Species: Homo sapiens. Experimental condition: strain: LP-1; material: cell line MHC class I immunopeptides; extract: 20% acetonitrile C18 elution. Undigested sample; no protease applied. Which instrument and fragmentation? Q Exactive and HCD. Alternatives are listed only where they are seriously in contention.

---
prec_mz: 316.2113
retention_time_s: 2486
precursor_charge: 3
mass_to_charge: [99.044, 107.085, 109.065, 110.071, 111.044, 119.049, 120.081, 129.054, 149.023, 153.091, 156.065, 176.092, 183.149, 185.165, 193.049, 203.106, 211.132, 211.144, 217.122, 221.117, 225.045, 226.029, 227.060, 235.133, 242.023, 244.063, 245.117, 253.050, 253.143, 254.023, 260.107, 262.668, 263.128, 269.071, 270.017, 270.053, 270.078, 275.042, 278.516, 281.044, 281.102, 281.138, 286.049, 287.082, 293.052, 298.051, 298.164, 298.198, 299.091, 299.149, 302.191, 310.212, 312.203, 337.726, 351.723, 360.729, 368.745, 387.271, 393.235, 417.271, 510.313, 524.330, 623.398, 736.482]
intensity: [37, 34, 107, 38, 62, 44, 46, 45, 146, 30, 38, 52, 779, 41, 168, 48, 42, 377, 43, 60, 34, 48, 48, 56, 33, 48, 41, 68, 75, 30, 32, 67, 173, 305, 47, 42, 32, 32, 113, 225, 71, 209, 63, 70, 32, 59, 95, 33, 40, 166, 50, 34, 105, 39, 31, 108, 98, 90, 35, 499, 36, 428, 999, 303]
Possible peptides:
1. IPIVHRVI, 0.75
2. IPIVHRVL, 0.20
The sequence fits with Ile and with Leu.
Interpreted peaks, taking the likeliest candidate: 110.071 is imm H | 183.149 is a2 | 211.144 is b2 | 262.668 is y4^2+ | 278.516 is y7^3+ | 310.212 is PIV internal | 312.203 is y5^2+ | 368.745 is y6^2+ | 387.271 is y3 | 393.235 is VHR internal | 417.271 is y7^2+ | 524.330 is y4 | 623.398 is y5 | 736.482 is y6